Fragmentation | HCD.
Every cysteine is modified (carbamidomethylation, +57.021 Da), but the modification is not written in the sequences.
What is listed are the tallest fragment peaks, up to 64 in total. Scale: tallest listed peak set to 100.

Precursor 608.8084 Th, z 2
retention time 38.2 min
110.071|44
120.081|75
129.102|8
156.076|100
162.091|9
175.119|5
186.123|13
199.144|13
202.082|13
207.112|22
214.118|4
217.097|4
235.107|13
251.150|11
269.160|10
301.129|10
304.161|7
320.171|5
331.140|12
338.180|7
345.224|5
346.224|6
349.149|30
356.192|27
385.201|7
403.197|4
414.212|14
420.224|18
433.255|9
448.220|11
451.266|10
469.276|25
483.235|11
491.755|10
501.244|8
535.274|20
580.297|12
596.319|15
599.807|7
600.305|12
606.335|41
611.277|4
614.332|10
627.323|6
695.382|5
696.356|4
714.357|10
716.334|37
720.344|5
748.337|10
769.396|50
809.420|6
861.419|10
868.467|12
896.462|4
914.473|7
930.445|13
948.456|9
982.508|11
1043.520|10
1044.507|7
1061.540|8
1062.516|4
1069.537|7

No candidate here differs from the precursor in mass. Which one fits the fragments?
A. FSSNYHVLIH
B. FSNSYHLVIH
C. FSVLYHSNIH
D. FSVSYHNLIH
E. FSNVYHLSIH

FSNVYHLSIH (E).

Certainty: confident, 99%
Assigned peaks:
| m/z | ion |
|---|---|
| 110.071 | imm H |
| 120.081 | imm F |
| 156.076 | y1 |
| 186.123 | int. NV-CO |
| 202.082 | int. SN |
| 207.112 | a2 |
| 214.118 | int. NV |
| 217.097 | b2-H2O |
| 235.107 | b2 |
| 251.150 | y2-H2O |
| 269.160 | y2 |
| 301.129 | int. YH |
| 331.140 | b3-H2O |
| 338.180 | y3-H2O |
| 349.149 | b3 |
| 356.192 | y3 |
| 385.201 | y6^2 |
| 414.212 | int. YHL |
| 420.224 | a4 |
| 448.220 | b4 |
| 451.266 | y4-H2O |
| 469.276 | y4 |
| 491.755 | y8^2 |
| 501.244 | int. YHLS |
| 535.274 | y9^2 |
| 599.807 | precursor-H2O^2 |
| 606.335 | y5 |
| 611.277 | b5 |
| 720.344 | a6 |
| 748.337 | b6 |
| 769.396 | y6 |
| 861.419 | b7 |
| 868.467 | y7 |
| 930.445 | b8-H2O |
| 948.456 | b8 |
| 982.508 | y8 |
| 1043.520 | b9-H2O |
| 1044.507 | b9-NH3 |
| 1061.540 | b9 |
| 1069.537 | y9 |